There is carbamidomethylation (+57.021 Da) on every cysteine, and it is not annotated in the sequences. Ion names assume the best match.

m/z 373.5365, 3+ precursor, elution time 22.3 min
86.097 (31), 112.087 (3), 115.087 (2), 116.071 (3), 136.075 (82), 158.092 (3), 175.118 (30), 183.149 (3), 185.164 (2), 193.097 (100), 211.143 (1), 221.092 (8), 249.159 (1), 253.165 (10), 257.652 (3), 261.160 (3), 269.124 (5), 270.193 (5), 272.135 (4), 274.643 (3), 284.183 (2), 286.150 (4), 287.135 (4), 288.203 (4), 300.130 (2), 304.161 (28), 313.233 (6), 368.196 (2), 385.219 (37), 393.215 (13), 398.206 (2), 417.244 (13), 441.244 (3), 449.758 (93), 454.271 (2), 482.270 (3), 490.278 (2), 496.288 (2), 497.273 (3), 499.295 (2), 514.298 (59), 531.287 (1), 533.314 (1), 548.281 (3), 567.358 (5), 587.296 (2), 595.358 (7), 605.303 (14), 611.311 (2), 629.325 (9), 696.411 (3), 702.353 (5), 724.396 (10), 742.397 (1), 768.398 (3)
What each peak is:
175.12  y1
304.16  y2
417.24  y3
514.30  y4
257.65  y4^2
629.33  y5
393.22  y6^2
449.76  y7^2
531.29  y8^2
221.09  b2
490.28  b4
605.30  b5
702.35  b6
158.09  y1-NH3
286.15  y2-H2O
287.14  y2-NH3
496.29  y4-H2O
497.27  y4-NH3
611.31  y5-H2O
768.40  y6-NH3
441.24  y7-NH3^2
587.30  b5-H2O
193.10  a2
183.15  internal-PI-CO
211.14  internal-PI
270.19  internal-IR
272.14  internal-RD
385.22  internal-IRD
482.27  internal-IRDP
548.28  internal-YIRD
86.10  L/I immonium
112.09  R-NH3 immonium
136.08  Y immonium
Candidate sequences:
#1 GYIRDPIER (high, 99%)
Modifications: none | Molecular formula: C49H79N15O15 | Error: -0.3 ppm | Explained intensity: 88% | Protein's organism: Sordaria macrospora | Precursor neutral mass: 1117.588 Da

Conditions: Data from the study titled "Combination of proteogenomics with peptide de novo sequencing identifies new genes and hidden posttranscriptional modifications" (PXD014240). Sample source (organism): Sordaria macrospora. Sample details: strain: R19027 (wild type); genotype: wild type; genome: PRJNA391581; material: mycelium; time: 7 days; medium: BMM liquid medium; method: trypsin digestion, pH 8. Enzyme used for proteolysis: trypsin.